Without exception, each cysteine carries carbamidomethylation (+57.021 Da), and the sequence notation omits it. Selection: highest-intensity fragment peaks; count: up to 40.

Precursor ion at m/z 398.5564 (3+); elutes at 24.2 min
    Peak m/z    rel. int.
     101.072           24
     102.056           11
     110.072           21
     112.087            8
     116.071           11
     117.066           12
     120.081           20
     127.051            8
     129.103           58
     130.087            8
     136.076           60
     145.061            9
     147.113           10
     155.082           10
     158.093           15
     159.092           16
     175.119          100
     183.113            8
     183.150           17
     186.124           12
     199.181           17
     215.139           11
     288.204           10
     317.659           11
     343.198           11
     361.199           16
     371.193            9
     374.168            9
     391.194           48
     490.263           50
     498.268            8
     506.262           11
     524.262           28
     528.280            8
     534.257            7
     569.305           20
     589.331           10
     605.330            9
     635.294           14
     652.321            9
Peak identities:
175.119: y1 +R
391.194: y3 +TD
490.263: y4 +V
589.331: y5 +V
343.198: b3 +VKD
605.330: b5 +VY
158.093: y1-NH3
374.168: y3-NH3
506.262: KDVY internal
112.087: R-NH3 immonium
136.076: Y immonium
Candidate sequences: {"VKDVYVVTDR": "98%"}
Explained intensity: 44%
Bonds covered: 5 of 9

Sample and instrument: This one is from Equus caballus. Recorded for this sample: material: synovial fluid; extract: native (no depletion). Digestion of the proteins employed trypsin. Note that the instrument was Q Exactive.